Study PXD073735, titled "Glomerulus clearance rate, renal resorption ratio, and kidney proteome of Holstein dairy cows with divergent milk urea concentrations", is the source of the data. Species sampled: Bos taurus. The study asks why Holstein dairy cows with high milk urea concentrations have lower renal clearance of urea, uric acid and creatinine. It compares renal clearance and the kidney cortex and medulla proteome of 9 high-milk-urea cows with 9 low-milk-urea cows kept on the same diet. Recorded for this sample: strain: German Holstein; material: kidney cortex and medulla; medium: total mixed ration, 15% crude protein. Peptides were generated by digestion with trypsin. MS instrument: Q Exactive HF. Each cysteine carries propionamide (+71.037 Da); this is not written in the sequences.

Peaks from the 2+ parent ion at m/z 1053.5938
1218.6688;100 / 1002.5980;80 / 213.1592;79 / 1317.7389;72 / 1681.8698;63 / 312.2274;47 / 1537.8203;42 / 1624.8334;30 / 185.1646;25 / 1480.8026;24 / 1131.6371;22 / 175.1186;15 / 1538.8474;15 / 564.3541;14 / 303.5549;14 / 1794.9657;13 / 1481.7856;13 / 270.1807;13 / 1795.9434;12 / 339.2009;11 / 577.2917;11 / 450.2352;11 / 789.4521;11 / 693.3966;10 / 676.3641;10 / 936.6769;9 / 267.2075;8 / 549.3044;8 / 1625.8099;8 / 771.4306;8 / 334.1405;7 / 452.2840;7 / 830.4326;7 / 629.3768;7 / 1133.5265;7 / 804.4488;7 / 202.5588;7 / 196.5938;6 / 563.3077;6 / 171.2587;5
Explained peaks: 175.1186 [y(1) +R]; 564.3541 [y(4) +YLL]; 693.3966 [y(5) +E]; 1002.5980 [y(8) +PVL]; 1131.6371 [y(9) +E]; 1218.6688 [y(10) +S]; 1317.7389 [y(11) +V]; 1480.8026 [y(12) +Y]; 1537.8203 [y(13) +G]; 1681.8698 [y(15) +GS]; 1794.9657 [y(16) +L]; 213.1592 [b(2) +VL]; 312.2274 [b(3) +V]; 789.4521 [b(8)]; 676.3641 [y(5)-NH3]; 771.4306 [b(8)-H2O]; 185.1646 [a(2)]; 270.1807 [internal VLG]
What it could be: {"VLVLGSGYVSEPVLEYLLR": "99%"}
Mods: none | Bond coverage: 12 of 18 | Protein match: Alpha-aminoadipic semialdehyde synthase, mitochondrial (AASS, A8E657) | Observed mass: 2105.173 Da